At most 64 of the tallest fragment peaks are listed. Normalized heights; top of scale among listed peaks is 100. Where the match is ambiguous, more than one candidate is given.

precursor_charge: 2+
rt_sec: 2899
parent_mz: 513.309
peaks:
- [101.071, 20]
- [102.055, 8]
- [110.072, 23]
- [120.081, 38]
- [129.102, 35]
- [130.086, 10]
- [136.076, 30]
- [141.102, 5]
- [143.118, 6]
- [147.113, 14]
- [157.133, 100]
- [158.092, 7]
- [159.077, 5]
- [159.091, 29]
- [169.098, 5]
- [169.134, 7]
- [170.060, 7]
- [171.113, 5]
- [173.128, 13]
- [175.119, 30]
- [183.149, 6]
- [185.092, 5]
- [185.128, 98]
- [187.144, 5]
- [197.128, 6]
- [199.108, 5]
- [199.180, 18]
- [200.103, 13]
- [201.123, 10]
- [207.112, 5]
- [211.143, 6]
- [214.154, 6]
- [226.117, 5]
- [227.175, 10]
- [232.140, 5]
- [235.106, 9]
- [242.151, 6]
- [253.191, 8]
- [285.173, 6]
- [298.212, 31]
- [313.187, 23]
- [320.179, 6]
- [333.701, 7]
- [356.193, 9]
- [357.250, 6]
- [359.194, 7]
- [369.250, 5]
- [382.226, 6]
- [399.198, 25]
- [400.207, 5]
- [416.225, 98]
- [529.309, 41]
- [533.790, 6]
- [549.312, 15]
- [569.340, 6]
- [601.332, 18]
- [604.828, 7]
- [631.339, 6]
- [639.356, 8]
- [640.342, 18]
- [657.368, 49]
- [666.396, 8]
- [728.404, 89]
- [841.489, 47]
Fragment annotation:
m/z 175.119: y1 +R
m/z 232.140: y2 +G
m/z 416.225: y4 +PS
m/z 529.309: y5 +L
m/z 657.368: y6 +Q
m/z 728.404: y7 +A
m/z 841.489: y8 +L
m/z 185.128: b2 +AL
m/z 298.212: b3 +L
m/z 369.250: b4 +A
m/z 158.092: y1-17
m/z 399.198: y4-17
m/z 639.356: y6-18
m/z 640.342: y6-17
m/z 320.179: y6-18^2
m/z 356.193: y7-17^2
m/z 157.133: a2
m/z 183.149: LP-28 internal
m/z 185.092: PS internal
m/z 199.180: LL-28 internal
m/z 200.103: AQ internal
m/z 211.143: LP internal
m/z 214.154: QL-28 internal
m/z 227.175: LL internal
m/z 242.151: QL internal
m/z 313.187: LAQ internal
m/z 101.071: immonium Q
Best match: ALLAQLPSGR
Confidence in the match: confident
Modified residues: none; Chemical formula: C45H80N14O13; Matched intensity: 66%; Backbone bonds with an ion: 7 of 9; Precursor neutral mass: 1024.603 Da; Residues the ladder does not order: A1-L2, P7-S8

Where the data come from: The sample material stems from Drosophila melanogaster. For digestion, trypsin was used. Instrument: Q Exactive (fragmentation by HCD).